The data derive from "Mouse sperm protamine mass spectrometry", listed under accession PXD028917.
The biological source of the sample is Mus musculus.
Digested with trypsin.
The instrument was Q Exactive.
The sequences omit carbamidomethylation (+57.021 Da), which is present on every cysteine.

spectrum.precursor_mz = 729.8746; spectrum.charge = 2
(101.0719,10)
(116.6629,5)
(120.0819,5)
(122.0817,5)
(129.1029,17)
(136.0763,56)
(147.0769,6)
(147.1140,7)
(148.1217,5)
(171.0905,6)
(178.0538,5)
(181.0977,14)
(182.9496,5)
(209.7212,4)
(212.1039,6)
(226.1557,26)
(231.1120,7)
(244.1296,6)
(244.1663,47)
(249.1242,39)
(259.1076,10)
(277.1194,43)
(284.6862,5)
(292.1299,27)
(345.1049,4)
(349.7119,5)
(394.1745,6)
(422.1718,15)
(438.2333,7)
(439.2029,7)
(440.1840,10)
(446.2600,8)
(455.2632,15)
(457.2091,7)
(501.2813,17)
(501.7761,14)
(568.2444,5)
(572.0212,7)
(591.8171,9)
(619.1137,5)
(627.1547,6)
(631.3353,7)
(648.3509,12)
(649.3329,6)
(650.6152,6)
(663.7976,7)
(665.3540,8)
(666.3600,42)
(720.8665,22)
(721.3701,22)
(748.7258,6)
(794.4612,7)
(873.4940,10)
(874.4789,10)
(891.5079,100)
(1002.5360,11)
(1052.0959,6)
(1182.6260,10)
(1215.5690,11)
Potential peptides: {"EFYQPKPNPNPK": "99%"}
Formula: C68H99N17O19; Intensity explained: 79%; Backbone bonds with an ion: 9 of 11; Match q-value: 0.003; From protein: Protein SPMIP9 (Spmip9, Q9DAG4); Organism: Mus musculus; Order not shown by the fragments: P7-N8, P9-N10
What each peak is:
101.0719: imm. Q
120.0819: imm. F
129.1029: y1-18
136.0763: imm. Y
147.1140: y1
212.1039: int. PN
226.1557: y2-18
244.1663: y2
249.1242: a2
259.1076: b2-18
277.1194: b2
292.1299: int. YQ
422.1718: b3-18
438.2333: y4-17
439.2029: int. FYQ
440.1840: b3
446.2600: y8(2+)
455.2632: y4
501.7761: y9-17(2+)
568.2444: b4
591.8171: y10(2+)
648.3509: int. PKPNPN
649.3329: y6-17
665.3540: y11(2+)
666.3600: y6
720.8665: p-18(2+)
721.3701: p-17(2+)
794.4612: y7
874.4789: y8-17
891.5079: y8
1002.5360: y9-17
1182.6260: y10
1215.5690: b10